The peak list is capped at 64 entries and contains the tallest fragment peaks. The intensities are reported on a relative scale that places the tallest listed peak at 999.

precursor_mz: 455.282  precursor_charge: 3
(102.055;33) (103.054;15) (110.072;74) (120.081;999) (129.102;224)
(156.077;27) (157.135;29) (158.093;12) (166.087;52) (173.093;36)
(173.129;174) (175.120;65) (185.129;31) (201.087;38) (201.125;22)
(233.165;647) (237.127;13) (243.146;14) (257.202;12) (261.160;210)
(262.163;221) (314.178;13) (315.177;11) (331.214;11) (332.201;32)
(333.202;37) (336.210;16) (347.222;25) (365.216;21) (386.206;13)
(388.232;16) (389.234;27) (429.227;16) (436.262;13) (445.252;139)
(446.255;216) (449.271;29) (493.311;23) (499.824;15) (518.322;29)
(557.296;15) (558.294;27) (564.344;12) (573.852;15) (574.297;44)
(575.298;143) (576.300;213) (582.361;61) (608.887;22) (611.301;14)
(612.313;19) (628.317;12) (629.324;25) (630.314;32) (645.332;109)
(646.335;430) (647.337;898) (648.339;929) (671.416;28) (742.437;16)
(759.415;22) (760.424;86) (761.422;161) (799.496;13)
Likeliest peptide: SLKKVDSLKKAF
How sure: 0.99
Modifications: none | Intensity explained: 24% | Cleavages seen: 7 of 11 | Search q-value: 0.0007 | Protein: Caveolae-associated protein 2 (CAVIN2, O95810) | Order taken from the database: S1-L2, K4-D6, S7-L8
Explained peaks:
120.081 immonium F
173.129 a2
445.252 y8-H2O++
582.361 y10++
166.087 y1
449.271 parent-H2O+++
518.322 y9++
671.416 b6
347.222 y6++
493.311 y4
201.125 b2
365.216 y3
336.210 b6++
573.852 y10-NH3++
436.262 b8++
237.127 y2
564.344 b10++

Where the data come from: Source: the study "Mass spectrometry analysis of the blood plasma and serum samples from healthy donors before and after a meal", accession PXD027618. Sample origin: Homo sapiens. Experimental condition: material: blood serum; clinical group: healthy; extract: endogenous peptides (below 10 kDa ultrafiltrate, C18 desalted). Digestion protocol: none (no protease). Instrument | Q Exactive HF.